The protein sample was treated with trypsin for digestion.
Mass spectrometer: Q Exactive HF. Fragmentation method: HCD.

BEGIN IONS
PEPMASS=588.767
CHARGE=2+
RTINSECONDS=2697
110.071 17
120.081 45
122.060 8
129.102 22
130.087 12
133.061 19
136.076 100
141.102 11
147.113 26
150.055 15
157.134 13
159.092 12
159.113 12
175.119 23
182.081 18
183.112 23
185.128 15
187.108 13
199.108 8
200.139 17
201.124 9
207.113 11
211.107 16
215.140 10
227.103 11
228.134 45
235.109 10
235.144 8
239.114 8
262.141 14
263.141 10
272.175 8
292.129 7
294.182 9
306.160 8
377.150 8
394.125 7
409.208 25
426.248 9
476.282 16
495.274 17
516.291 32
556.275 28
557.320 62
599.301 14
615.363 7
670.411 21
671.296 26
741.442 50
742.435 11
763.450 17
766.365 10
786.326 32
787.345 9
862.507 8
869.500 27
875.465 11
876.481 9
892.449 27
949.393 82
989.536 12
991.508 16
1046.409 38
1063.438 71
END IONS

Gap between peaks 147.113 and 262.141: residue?
Here the gap is 115.028, a match for aspartate (D) with its residue mass of 115.027.

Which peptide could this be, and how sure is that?
1. INYDDFFDK - secure, 99%

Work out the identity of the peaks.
{"120.081": "Imm-F", "129.102": "y1-18", "130.087": "y1-17", "136.076": "Imm-Y", "147.113": "y1", "200.139": "a2", "211.107": "b2-17", "228.134": "b2", "262.141": "y2", "394.125": "internal-YDD", "409.208": "y3", "556.275": "y4", "671.296": "y5", "786.326": "y6", "949.393": "y7", "1046.409": "y8-17", "1063.438": "y8"}

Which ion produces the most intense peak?
The annotation at m/z 136.076 is Imm-Y, which stands for the immonium ion of tyrosine.